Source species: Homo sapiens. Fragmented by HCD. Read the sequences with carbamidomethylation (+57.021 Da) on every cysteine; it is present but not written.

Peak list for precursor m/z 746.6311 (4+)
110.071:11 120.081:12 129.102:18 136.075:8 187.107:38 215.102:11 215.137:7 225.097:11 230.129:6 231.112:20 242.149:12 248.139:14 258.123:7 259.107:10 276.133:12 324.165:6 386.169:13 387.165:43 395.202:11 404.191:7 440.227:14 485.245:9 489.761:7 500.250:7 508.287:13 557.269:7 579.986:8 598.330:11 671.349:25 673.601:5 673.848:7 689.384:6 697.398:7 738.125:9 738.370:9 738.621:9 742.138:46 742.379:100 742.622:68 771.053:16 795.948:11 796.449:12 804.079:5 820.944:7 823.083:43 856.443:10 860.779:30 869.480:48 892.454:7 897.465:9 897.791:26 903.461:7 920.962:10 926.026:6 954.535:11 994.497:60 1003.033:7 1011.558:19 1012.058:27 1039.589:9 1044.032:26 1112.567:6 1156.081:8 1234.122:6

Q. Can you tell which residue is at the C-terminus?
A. It is arginine (R).

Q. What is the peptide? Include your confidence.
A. QFQLGVSHVFEYIRSETYKYLYGR
ID confidence: 0.99
Lower-ranked matches: none in contention

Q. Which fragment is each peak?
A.
mz,ion
110.07,immonium H
120.08,immonium F
136.08,immonium Y
187.11,VS internal
225.10,SH internal
242.15,QL internal
248.14,a2
258.12,b2-18
259.11,b2-17
276.13,b2
324.17,VSH internal
387.17,b3-17
395.20,y3
404.19,b3
440.23,b8-18(2+)
489.76,b9-18(2+)
500.25,b4-17
508.29,y4
557.27,b5-17
671.35,y5
742.38,p-17(4+)
771.05,y18(3+)
804.08,y19(3+)
823.08,y20(3+)
856.44,y13(2+)
860.78,y21(3+)
897.47,b8
903.46,y22(3+)
920.96,y14(2+)
994.50,y15(2+)
1044.03,y16(2+)
1112.57,y17(2+)
1156.08,y18(2+)
1234.12,y20(2+)

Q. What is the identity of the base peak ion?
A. The identity of the m/z 742.379 peak is p-17(4+): the whole peptide after loss of ammonia.

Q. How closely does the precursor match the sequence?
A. The theoretical m/z is 746.6330, which gives an error of -2.5 ppm.